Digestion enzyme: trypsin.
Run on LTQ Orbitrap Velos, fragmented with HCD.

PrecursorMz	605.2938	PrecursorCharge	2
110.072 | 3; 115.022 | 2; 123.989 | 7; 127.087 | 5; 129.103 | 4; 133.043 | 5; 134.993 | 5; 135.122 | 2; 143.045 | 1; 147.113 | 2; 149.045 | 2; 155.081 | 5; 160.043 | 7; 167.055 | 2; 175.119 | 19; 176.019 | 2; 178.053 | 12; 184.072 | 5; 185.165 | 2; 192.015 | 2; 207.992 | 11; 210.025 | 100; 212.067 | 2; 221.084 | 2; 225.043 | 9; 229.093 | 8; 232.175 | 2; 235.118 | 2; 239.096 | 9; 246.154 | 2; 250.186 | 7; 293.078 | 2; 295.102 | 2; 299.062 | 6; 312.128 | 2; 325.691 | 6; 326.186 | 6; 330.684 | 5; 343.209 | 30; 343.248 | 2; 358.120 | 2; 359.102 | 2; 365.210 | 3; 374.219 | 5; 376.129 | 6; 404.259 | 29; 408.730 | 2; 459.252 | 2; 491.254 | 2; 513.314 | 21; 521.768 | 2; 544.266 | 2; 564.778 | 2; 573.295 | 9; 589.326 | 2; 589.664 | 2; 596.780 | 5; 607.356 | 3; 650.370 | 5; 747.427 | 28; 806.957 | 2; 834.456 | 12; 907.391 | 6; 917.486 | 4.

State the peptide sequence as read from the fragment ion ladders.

Precursor m/z 605.2938, charge 2+, neutral mass 1208.573 Da.

Start at 19.018 (water plus a proton) and follow the y series from the C-terminus:
y1 175.119: +156.101 = R
y2 246.154: +71.035 = A
y3 343.209: +97.055 = P
y5 513.314: +170.105 = maybe A + V, or G + L/I; order not shown
y6 650.370: +137.056 = H
y7 747.427: +97.057 = P
y8 834.456: +87.029 = S
Subtracting the last y ion from MH+: 375.12 = a gap that this step does not resolve

b ions in order from the N-terminus, measured from a proton (1.007):
b2 229.093: +228.086 = maybe M + P, or N + N; order not shown
b3 376.129: +147.036 = M(+15.99)

Together the steps give <228.086>M(+15.99)SPH<170.105>PAR, with each open stretch written as its mass.

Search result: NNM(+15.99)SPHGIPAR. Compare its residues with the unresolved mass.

NN weighs 228.086, for the gap of 228.086.
GI weighs 170.106, for the gap of 170.105.
Calculated mass 1208.572 Da; observed 1208.573 Da.

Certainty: high, 99%
Peak labels:
imm. H	110.07
y1	175.12
b2-NH3	212.07
b2	229.09
y2	246.15
y6++	325.69
y3-NH3	326.19
y3	343.21
b3-H2O	358.12
b3-NH3	359.10
y7++	374.22
b3	376.13
y8-H2O++	408.73
y9-CH4SO++	459.25
y9++	491.25
y5	513.31
parent-CH4SO++	573.30
parent-NH3++	596.78
y6	650.37
y7	747.43
y8	834.46